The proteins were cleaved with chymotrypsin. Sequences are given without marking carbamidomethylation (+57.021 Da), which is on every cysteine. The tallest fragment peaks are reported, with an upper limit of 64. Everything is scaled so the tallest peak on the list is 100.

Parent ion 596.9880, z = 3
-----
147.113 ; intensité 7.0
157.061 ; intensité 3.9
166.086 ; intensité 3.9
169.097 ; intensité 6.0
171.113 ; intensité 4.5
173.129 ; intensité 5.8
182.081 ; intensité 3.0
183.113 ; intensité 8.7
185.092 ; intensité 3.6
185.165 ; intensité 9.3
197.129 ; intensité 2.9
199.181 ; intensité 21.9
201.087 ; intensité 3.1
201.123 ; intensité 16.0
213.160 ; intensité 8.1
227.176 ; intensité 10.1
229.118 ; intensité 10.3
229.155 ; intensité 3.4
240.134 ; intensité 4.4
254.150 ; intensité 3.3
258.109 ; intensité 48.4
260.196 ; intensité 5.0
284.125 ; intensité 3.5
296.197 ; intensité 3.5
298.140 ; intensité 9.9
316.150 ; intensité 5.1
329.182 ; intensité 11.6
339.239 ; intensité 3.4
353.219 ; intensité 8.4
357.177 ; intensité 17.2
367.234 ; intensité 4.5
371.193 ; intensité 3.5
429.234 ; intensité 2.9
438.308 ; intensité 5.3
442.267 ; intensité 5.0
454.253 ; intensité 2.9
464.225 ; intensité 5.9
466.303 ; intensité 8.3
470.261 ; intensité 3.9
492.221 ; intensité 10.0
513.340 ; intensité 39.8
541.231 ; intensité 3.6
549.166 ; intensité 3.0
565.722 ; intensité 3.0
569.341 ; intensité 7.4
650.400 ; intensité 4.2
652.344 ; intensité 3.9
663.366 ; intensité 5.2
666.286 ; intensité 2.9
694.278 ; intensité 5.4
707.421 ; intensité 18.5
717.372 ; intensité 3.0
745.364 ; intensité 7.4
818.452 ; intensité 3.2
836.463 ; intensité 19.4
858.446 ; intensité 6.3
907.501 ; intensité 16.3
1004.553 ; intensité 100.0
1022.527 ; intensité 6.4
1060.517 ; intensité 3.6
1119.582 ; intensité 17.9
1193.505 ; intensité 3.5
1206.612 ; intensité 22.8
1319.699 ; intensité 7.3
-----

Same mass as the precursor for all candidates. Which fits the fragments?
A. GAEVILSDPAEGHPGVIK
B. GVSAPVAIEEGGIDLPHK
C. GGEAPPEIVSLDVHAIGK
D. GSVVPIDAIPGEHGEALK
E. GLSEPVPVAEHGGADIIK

The peptide is GAEVILSDPAEGHPGVIK (A). Matches (b and y ions) = 15 for A, 2 for B, 2 for C, 2 for D and 3 for E.

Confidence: fairly confident, 95%
Assignments: y1 (147.113) | y2 (260.196) | y5 (513.340) | y6 (650.400) | y7 (707.421) | y8 (836.463) | y9 (907.501) | y9 2+ (454.253) | y10 (1004.553) | y11 (1119.582) | y12 (1206.612) | y13 (1319.699) | b3 (258.109) | b4 (357.177) | b5 (470.261) | y8-H2O (818.452) | a4 (329.182) | a5 (442.267) | internal PA (169.097) | internal LS-CO (173.129) | internal LS-H2O (183.113) | internal VI-CO (185.165) | internal IL-CO (199.181) | internal AE (201.087) | internal LS (201.123) | internal VI (213.160) | internal IL (227.176) | internal EV (229.118) | internal PGV (254.150) | internal DPA (284.125) | internal PAE (298.140) | internal LSD (316.150) | internal PGVI (367.234) | internal ILSD (429.234) | internal PAEGH (492.221)